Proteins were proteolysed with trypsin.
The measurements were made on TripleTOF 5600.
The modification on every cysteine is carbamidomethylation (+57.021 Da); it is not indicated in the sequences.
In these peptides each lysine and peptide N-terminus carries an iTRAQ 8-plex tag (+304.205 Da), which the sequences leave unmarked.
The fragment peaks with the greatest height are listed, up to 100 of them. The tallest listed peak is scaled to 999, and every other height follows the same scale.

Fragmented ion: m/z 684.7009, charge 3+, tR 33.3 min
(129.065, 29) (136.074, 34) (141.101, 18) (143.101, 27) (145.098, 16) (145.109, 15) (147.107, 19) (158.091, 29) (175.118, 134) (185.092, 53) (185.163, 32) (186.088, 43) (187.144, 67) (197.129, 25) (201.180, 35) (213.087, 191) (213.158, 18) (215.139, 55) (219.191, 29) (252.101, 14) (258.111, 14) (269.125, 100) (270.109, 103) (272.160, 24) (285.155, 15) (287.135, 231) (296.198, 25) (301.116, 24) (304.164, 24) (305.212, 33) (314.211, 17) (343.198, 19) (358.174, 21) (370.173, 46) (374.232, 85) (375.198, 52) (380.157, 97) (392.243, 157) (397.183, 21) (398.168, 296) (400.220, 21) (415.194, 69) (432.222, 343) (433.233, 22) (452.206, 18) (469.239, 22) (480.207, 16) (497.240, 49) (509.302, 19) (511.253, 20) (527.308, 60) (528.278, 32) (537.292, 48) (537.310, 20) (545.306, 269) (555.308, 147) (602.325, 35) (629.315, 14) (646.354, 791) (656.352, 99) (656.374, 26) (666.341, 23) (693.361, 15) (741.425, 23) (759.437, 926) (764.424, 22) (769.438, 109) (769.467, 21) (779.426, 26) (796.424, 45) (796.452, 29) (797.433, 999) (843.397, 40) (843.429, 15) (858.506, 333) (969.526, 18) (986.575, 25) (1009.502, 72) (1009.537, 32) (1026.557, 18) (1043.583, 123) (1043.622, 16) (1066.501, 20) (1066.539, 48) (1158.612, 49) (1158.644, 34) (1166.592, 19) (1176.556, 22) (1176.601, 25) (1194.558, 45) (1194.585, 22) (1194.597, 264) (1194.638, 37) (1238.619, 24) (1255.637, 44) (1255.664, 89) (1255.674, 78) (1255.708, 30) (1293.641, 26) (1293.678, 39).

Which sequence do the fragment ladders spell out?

At charge 3+, a precursor m/z of 684.7009 gives a neutral mass of 2051.081 Da.

We read the y series from the C-terminus, starting from water plus a proton (19.018):
y1 175.118: +156.100 = R
y2 304.164: +129.046 = E
y3 375.198: +71.034 = A
y4 432.222: +57.024 = G
y5 545.306: +113.084 = L/I
y6 646.354: +101.048 = T
y7 759.437: +113.083 = L/I
y8 858.506: +99.069 = V
y9 986.575: +128.069 = Q
y10 1043.583: +57.008 = G
y11 1158.612: +115.029 = D
y12 1255.664: +97.052 = P
Delta mass, final y ion to intact peptide (MH+): 796.42 = an unassigned stretch

Start at 1.007 (a proton) and follow the b series from the N-terminus:
b1 392.243: +391.236 = S with the terminal +304.21
b2 555.308: +163.065 = Y
b4 797.433: +242.125 = tentatively E + L/I, order unknown
b6 1009.502: +212.069 = tentatively D + P, order unknown
b7 1066.539: +57.037 = G
b8 1194.597: +128.058 = Q
b9 1293.678: +99.081 = V

That gives SY{242.125}PDGQVLTLGAER; these steps do not settle the rest. L stands for leucine or isoleucine, which have the same mass.

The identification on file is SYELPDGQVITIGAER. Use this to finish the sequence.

EL accounts for the 242.125 gap (calc. 242.127).
Calculated mass 2051.084 Da; observed 2051.081 Da.

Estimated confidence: very strong
Peak labels: int(GA) = 129.065, immonium Y = 136.074, y1-NH3 = 158.091, y1 = 175.118, int(PD-CO) = 185.092, int(VI-CO) = 185.163, int(GQ) = 186.088, int(IT-CO) = 187.144, int(IT-H2O) = 197.129, int(PD) = 213.087, int(VI) = 213.158, int(IT) = 215.139, int(GAE) = 258.111, int(PDG) = 270.109, int(TIG) = 272.160, int(GQV) = 285.155, y2-NH3 = 287.135, int(DGQ) = 301.116, y2 = 304.164, intact tag = 305.212, int(TIGA) = 343.198, y3-NH3 = 358.174, y3 = 375.198, b1 = 392.243, int(PDGQ) = 398.168, y4-NH3 = 415.194, y4 = 432.222, int(PDGQV) = 497.240, a2 = 527.308, y5-NH3 = 528.278, b2-H2O = 537.292, y5 = 545.306, b2 = 555.308, y6 = 646.354, a3 = 656.352, b3-H2O = 666.341, y7-H2O = 741.425, y7 = 759.437, a4 = 769.438, b4-H2O = 779.426, b4 = 797.433, y8 = 858.506, y9-NH3 = 969.526, y9 = 986.575, b6 = 1009.502, y10-NH3 = 1026.557, y10 = 1043.583, b7 = 1066.539, y11 = 1158.612, b8-H2O = 1176.601, b8 = 1194.597, y12 = 1255.664, b9 = 1293.678